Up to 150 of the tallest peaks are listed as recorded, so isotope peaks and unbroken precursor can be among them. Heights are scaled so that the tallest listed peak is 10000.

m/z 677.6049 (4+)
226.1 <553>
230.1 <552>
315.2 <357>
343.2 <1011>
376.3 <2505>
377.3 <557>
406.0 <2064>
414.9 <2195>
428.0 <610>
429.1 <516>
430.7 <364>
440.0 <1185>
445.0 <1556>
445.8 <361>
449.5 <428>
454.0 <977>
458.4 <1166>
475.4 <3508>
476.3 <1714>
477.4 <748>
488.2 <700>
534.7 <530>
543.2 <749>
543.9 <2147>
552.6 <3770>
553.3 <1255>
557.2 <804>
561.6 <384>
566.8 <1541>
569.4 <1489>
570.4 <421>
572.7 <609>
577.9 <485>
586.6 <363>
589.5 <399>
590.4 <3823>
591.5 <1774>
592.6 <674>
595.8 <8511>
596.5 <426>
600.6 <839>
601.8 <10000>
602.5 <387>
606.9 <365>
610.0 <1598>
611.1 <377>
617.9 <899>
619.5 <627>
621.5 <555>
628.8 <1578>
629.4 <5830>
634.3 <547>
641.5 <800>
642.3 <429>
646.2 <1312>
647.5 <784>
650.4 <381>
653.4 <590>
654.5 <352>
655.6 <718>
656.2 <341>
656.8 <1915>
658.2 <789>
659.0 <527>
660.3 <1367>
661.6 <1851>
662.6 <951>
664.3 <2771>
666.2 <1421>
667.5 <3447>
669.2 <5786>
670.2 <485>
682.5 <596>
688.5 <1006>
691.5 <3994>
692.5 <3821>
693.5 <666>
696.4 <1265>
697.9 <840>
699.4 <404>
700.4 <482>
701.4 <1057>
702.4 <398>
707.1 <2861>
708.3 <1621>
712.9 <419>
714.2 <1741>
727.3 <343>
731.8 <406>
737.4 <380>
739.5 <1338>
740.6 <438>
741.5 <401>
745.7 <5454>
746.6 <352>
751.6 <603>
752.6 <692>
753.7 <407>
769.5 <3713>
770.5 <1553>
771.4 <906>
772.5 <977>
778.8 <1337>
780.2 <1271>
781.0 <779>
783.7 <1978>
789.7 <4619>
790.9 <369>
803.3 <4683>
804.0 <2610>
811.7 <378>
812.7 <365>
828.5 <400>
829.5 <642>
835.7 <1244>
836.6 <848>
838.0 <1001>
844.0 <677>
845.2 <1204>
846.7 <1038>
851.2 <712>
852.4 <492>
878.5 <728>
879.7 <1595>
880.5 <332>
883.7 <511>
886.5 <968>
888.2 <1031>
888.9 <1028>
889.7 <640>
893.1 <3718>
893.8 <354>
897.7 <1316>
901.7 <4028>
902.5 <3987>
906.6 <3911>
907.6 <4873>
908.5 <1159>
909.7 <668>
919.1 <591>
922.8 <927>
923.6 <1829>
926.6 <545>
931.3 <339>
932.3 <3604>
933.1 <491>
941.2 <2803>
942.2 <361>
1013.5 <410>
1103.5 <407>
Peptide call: (+229.16)-LPELSHPQSDGVDSTSHTDVK(+229.16)
Reliability: very strong, 99%
Mods: a TMT 6/10/11-plex tag on the N-terminus and a TMT 6/10/11-plex tag on K21; Formula: C110[13C]8H189N29[15N]2O41; Explained intensity: 27%; Cleavages seen: 13 of 20; Neutral mass: 2706.390 Da
Labelled peaks: y1 (376.3), y2 (475.4), y3 (590.4), y4 (691.5), y5 (828.5), y5²⁺ (414.9), y8 (1103.5), y8²⁺ (552.6), y15²⁺ (901.7), y17²⁺ (1013.5), b1 (343.2), b3 (569.4), b4 (682.5), b5 (769.5), b6 (906.6), b6²⁺ (454.0), b10²⁺ (667.5), b13²⁺ (803.3), b14²⁺ (846.7), y2-NH3 or y6²⁺ (458.4), b9²⁺ or y9²⁺ (610.0), y12²⁺ or b12²⁺ (745.7), y1 M+1 (377.3), b3 M+1 (570.4), y3 M+1 (591.5), b5 M+1 (770.5)

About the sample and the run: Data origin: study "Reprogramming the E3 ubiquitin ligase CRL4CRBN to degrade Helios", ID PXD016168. Species sampled: Homo sapiens. Conditions of this sample: run type: fraction series; strain: Jurkat; material: cells; health: T-cell acute lymphoblastic leukemia cell line; time: 4 hours; tmt channels: vehicle (DMSO) x3, ALV1 1 µM, ALV2 1 µM; fraction: 9. Proteolytic enzyme: trypsin. MS instrument: Orbitrap Fusion Lumos | fragmentation: CID. The fragment scans are low resolution (about ±0.5 m/z).